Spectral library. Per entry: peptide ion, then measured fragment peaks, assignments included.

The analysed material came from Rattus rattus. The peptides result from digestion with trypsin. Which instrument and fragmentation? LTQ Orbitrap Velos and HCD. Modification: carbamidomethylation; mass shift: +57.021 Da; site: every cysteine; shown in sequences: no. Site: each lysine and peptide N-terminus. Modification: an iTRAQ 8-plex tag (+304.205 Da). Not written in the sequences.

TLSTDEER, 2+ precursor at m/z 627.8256
```text
[102.055,15] [E immonium]
[112.087,14] [R-NH3 immonium]
[130.086,8]
[130.098,8]
[139.087,5]
[141.094,10]
[142.086,6]
[143.100,8]
[145.101,11]
[147.108,5]
[154.061,11]
[157.098,5]
[158.092,40] [y1-NH3]
[158.118,51]
[159.104,12]
[161.111,11]
[163.111,12]
[165.118,6]
[171.076,18]
[172.072,7]
[172.133,5]
[175.119,100] [y1]
[184.133,8]
[186.076,27]
[187.144,34]
[188.128,23]
[189.087,8]
[199.071,5]
[200.128,5]
[201.184,25]
[202.144,7]
[203.184,13]
[205.190,7]
[215.139,10]
[217.082,21]
[226.118,9]
[227.102,11]
[230.138,5]
[231.098,7]
[241.082,12]
[245.077,18]
[245.168,6]
[251.113,5]
[252.098,9]
[259.093,5]
[268.092,5]
[269.125,17]
[271.156,6]
[273.163,16]
[284.160,5]
[286.103,15] [int(STD-H2O)]
[286.151,5] [y2-H2O]
[287.135,13] [y2-NH3]
[304.113,6] [int(STD)]
[304.162,48] [y2]
[362.231,10]
[380.157,6]
[388.247,24]
[398.166,8]
[406.257,10] [b1]
[415.191,8] [y3-H2O]
[429.090,5]
[433.203,27] [y3]
[445.120,33]
```
Confidence in the match: confident

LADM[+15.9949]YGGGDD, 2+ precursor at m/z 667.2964
```text
[127.050,2]
[134.045,2] [y1]
[136.076,5] [Y immonium]
[172.072,1]
[173.056,1]
[201.185,1]
[230.077,1]
[231.062,1] [y2-H2O]
[249.072,2] [y2]
[263.070,1]
[287.099,2]
[402.731,2]
[411.735,2]
[418.295,7] [b1]
[429.089,19]
[445.120,100]
[447.099,1]
[489.332,2] [b2]
[604.358,9] [b3]
[687.399,2] [b4-CH4SO]
[751.396,2] [b4]
```
Confidence in the match: confident

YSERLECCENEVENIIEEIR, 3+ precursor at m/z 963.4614
```text
[102.055,19] [E immonium]
[112.087,8] [R-NH3 immonium]
[133.043,19] [C(cam) immonium]
[136.075,10] [Y immonium]
[141.094,14]
[143.100,13]
[145.108,12]
[147.108,9]
[156.113,12]
[158.092,31] [y1-NH3]
[159.104,10]
[161.110,9]
[175.119,94] [y1]
[178.064,12]
[200.139,13]
[201.124,9]
[201.184,42]
[203.183,23]
[205.190,10]
[215.138,16] [int(LE-CO)]
[216.098,8] [int(EN-CO)]
[219.194,13]
[226.081,19] [int(EN-H2O)]
[243.134,18] [int(LE)]
[244.092,31] [int(EN)]
[259.092,13] [int(EE)]
[271.176,19] [y2-NH3]
[288.203,100] [y2]
[305.209,8] [intact tag]
[343.160,11] [int(NEV)]
[357.178,10] [int(ENI)]
[372.176,15] [int(IEE)]
[382.208,10]
[399.234,8] [y3-H2O]
[417.244,28] [y3]
[418.291,8]
[440.276,14] [a1]
[445.120,18]
[468.271,33] [b1]
[527.793,8]
[541.792,13] [b6^2]
[546.285,20] [y4]
[659.370,36] [y5]
[684.347,10] [b3]
[687.822,13]
[701.823,9] [b8^2]
[752.346,8]
[766.340,17] [b9^2]
[772.453,13] [y6]
[823.343,25]
[823.467,11]
[823.861,27]
[869.469,9] [y7-NH3]
[873.888,16]
[886.497,31] [y7]
[887.883,31] [b11^2]
[936.502,11] [b5-NH3]
[937.404,9] [b12^2]
[937.922,9]
[997.530,9] [y8-H2O]
[1015.543,32] [y8]
[1065.549,8] [b6-NH3]
[1114.607,17] [y9]
[1292.596,8]
```
Confidence in the match: confident

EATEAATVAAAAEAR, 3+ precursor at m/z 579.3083
```text
[102.055,21] [E immonium]
[130.050,5]
[143.082,21] [int(AA)]
[143.117,5] [int(VA-CO)]
[155.082,17] [int(AT-H2O)]
[155.118,5]
[158.092,18] [y1-NH3]
[169.097,7]
[171.113,6] [int(VA)]
[173.092,12] [int(AT)]
[173.128,19] [int(TV-CO)]
[175.119,41] [y1]
[183.076,6] [int(EA-H2O)]
[183.113,5] [int(TV-H2O)]
[201.087,17] [int(EA)]
[201.123,8] [int(TV)]
[201.184,8]
[213.087,5]
[214.119,21] [int(AAA)]
[219.194,6]
[226.119,15]
[226.155,7]
[229.130,18] [y2-NH3]
[246.156,68] [y2]
[254.150,5]
[272.124,14] [int(EAA)]
[285.156,7] [int(AAAA)]
[294.667,15]
[297.155,5]
[305.210,5] [intact tag]
[340.161,9]
[343.162,11] [int(AAAE)]
[358.172,5] [y3-NH3]
[359.188,29]
[368.194,9]
[375.199,8] [y3]
[403.712,9]
[414.199,7]
[429.209,6] [y4-NH3]
[434.252,68] [b1]
[445.120,4]
[446.236,20] [y4]
[477.294,7] [a2]
[480.749,9]
[489.754,5]
[505.289,46] [b2]
[516.286,8]
[517.273,36] [y5]
[562.303,6]
[588.316,77] [y6]
[606.337,33] [b3]
[659.347,83] [y7]
[691.353,5]
[707.385,12] [a4]
[717.369,15] [b4-H2O]
[735.380,100] [b4]
[758.416,19] [y8]
[778.422,7] [a5]
[788.407,4] [b5-H2O]
[806.417,54] [b5]
[859.461,14] [y9]
[877.453,24] [b6]
[960.491,39] [b7-H2O]
[978.503,7] [b7]
```
Confidence in the match: confident

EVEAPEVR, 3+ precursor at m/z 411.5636
```text
[102.055,3] [E immonium]
[130.087,1]
[153.109,4]
[158.093,1] [y1-NH3]
[158.118,3]
[175.120,5] [y1]
[186.077,3]
[188.129,2]
[199.108,1]
[201.185,1]
[227.104,3]
[250.645,2] [y4^2]
[257.162,1] [y2-NH3]
[274.189,7] [y2]
[327.080,3]
[368.228,1]
[403.232,2] [y3]
[429.090,2]
[434.254,11] [b1]
[438.909,1]
[441.219,2]
[444.585,6]
[444.915,100]
[445.120,11]
[451.317,3]
[483.258,1] [y4-NH3]
[500.285,5] [y4]
[533.322,2] [b2]
[571.322,3] [y5]
[662.368,1] [b3]
[666.869,4]
```
Confidence in the match: confident